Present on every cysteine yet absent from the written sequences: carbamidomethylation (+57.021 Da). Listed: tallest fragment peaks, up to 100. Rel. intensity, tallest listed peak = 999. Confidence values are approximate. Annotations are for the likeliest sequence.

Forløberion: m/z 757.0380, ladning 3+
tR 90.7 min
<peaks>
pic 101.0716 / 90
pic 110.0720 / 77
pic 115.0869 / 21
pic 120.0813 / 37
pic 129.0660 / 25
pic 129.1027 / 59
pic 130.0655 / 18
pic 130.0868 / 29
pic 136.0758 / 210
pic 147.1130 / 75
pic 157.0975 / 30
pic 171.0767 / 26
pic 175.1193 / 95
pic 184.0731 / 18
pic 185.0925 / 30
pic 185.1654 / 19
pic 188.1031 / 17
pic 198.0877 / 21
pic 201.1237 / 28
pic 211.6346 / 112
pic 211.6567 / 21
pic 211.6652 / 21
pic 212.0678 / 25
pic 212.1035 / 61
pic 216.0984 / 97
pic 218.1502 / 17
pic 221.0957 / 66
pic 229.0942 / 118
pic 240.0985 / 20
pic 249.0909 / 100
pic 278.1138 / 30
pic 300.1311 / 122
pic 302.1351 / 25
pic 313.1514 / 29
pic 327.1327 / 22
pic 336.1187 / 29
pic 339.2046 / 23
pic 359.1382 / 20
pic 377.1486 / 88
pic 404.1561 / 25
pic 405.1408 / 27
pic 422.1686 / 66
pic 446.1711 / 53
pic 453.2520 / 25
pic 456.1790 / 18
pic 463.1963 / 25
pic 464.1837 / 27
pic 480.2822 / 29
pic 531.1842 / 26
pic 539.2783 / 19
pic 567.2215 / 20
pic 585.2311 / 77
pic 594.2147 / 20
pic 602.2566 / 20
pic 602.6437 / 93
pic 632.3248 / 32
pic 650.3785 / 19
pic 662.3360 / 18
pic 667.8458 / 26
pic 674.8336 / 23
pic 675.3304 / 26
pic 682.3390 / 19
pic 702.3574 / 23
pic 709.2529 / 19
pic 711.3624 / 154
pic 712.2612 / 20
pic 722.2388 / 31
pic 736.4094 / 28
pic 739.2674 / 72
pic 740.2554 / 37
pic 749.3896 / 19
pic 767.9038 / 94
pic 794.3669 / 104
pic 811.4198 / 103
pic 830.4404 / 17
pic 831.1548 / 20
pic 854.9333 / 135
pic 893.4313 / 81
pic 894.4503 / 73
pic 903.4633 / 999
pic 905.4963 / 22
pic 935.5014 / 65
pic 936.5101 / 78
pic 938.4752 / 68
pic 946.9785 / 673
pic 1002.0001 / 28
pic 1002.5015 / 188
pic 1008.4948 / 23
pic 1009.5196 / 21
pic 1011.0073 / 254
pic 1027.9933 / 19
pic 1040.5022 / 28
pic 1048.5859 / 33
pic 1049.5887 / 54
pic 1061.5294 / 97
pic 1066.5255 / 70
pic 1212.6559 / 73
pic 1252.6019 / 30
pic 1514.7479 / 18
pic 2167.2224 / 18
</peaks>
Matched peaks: 175.12 -> y1 +R | 749.39 -> y6 | 905.50 -> y7 +R | 453.25 -> y7(2+) | 539.28 -> y9(2+) +GD | 632.32 -> y11(2+) +SV | 667.85 -> y12(2+) +A | 711.36 -> y13(2+) +S | 767.90 -> y14(2+) +L | 811.42 -> y15(2+) +S | 854.93 -> y16(2+) +S | 903.46 -> y17(2+) +P | 946.98 -> y18(2+) +S | 1011.01 -> y19(2+) +Q | 1061.53 -> y20(2+) +T | 249.09 -> b2 +M[+15.9949]T | 377.15 -> b3 +Q | 464.18 -> b4 +S | 702.36 -> y13-18(2+) | 894.45 -> y17-18(2+) | 938.48 -> y18-17(2+) | 1002.00 -> y19-18(2+) | 185.09 -> b2-64 | 313.15 -> b3-64 | 359.14 -> b3-18 | 446.17 -> b4-18 | 221.10 -> a2 | 129.10 -> VG-28 internal | 157.10 -> VG internal | 188.10 -> QS-28 internal | 198.09 -> QS-18 internal | 201.12 -> SL internal | 216.10 -> QS internal | 101.07 -> Q immonium
Best hit: M[+15.9949]TQSPSSLSASVGDRVTITCR (very high, 99%)
Precursor mass error: +3.7 ppm | Bonds covered: 14 of 20

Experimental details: The sample was sourced from Homo sapiens. Experimental condition: material: stimulated saliva; extract: LysC and trypsin digest; method: nano-LC C18 reversed phase, Q Exactive HF, top12 DDA HCD. Fragmentation mode: HCD.